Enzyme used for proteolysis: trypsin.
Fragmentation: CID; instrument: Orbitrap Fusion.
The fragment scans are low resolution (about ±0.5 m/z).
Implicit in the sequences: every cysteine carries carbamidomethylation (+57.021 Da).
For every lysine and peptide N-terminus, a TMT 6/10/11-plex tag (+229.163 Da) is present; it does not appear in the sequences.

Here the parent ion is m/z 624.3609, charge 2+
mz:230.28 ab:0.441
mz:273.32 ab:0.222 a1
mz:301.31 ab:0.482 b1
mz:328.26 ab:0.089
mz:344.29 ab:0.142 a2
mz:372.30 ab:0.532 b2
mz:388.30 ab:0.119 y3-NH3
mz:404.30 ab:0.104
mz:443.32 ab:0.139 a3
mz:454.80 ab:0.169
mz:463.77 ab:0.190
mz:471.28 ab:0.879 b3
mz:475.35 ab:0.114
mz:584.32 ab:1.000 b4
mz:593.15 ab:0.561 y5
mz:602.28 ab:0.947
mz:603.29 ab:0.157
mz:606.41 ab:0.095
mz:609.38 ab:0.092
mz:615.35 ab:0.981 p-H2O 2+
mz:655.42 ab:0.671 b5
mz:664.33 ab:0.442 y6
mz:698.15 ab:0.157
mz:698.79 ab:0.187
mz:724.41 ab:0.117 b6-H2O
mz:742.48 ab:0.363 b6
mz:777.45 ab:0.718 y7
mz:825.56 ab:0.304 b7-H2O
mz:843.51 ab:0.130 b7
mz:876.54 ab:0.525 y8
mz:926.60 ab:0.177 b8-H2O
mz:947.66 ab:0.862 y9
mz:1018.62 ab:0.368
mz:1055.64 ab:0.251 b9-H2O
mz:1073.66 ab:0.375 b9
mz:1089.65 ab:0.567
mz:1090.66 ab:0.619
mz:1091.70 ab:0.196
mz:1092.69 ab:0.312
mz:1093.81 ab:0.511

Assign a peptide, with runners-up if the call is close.
AAVLASTTER - confident, 99%

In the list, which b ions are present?
b1, b2, b3, b4, b5, b6, b7 and b9.